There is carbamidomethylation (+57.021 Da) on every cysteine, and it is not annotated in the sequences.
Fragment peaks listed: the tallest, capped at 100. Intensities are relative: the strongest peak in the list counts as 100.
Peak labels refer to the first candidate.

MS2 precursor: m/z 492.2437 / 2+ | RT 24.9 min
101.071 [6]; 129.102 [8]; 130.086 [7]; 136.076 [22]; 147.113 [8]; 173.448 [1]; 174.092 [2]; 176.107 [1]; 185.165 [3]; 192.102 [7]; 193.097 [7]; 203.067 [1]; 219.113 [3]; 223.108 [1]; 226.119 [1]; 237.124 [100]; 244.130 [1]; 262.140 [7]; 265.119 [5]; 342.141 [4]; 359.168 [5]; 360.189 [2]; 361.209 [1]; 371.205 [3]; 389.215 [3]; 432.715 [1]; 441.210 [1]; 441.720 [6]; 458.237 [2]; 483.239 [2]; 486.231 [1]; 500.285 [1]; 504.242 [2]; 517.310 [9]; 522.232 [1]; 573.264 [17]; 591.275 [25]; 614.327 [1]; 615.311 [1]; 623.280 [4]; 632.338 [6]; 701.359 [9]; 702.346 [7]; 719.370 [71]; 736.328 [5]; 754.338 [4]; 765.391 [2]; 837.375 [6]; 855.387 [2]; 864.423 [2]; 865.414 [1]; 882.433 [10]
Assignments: 147.113 -> y1 +K | 262.140 -> y2 +D | 361.209 -> y3 +V | 517.310 -> y4 +R | 632.338 -> y5 +D | 719.370 -> y6 +S | 360.189 -> y6^2+ | 882.433 -> y7 +Y | 441.720 -> y7^2+ | 265.119 -> b2 +TY | 623.280 -> b5 +SDR | 837.375 -> b7 +VD | 129.102 -> y1-H2O | 130.086 -> y1-NH3 | 244.130 -> y2-H2O | 500.285 -> y4-NH3 | 614.327 -> y5-H2O | 615.311 -> y5-NH3 | 701.359 -> y6-H2O | 702.346 -> y6-NH3 | 864.423 -> y7-H2O | 865.414 -> y7-NH3 | 432.715 -> y7-H2O^2+ | 237.124 -> a2 | 483.239 -> parent-H2O^2+ | 203.067 -> int. SD | 359.168 -> int. SDR | 371.205 -> int. DRV | 458.237 -> int. SDRV | 486.231 -> int. DRVD | 522.232 -> int. YSDR | 136.076 -> imm. Y
Peptide: TYSDRVDK - confident, 99%
Monoisotopic mass: 982.4720 Da; Error: +0.9 ppm; Matched intensity: 76%; Bond coverage: 7 of 7; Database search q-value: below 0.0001; Source protein: peptidylprolyl isomerase (HMPREF0397_0661, D5RBS6); Position in protein: 68-75; Measured neutral mass: 982.473 Da

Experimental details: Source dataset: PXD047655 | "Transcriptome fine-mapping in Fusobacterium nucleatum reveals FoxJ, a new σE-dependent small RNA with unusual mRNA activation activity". This sample is of Fusobacterium nucleatum subsp. nucleatum ATCC 23726 origin. Sample conditions: strain: ATCC 23726; material: cells; genome: NZ_CP028109.1. Enzymatic digestion was performed using trypsin. Acquisition: HCD on Orbitrap Fusion.